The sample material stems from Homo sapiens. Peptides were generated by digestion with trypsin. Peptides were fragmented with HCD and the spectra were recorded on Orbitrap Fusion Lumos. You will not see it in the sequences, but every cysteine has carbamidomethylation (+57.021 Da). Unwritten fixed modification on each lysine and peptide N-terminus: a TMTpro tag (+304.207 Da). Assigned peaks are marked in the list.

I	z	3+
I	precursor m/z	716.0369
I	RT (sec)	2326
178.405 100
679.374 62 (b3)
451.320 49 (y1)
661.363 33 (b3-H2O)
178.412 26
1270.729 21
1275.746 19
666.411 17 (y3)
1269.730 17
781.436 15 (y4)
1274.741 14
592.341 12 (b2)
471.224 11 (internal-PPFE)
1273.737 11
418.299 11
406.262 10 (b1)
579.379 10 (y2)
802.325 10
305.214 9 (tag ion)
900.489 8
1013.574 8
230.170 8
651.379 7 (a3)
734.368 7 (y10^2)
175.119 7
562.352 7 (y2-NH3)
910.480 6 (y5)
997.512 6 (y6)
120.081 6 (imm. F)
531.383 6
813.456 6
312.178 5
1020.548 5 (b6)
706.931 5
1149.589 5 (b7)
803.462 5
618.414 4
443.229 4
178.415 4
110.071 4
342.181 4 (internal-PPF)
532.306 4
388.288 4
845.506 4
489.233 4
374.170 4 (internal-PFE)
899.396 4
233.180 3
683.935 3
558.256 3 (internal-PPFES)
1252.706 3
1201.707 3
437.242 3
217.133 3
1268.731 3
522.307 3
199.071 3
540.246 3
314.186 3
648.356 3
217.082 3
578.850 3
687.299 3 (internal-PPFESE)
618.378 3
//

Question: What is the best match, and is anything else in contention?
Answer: TWSPPFESEDSQK (99%)
Likely co-fragmented peptide: LISPQNLSVR, 2+, precursor 715.94. Ions: y1 175.119, b2 531.383, b3 618.414, y7 813.456, y8 900.489, y9 1013.574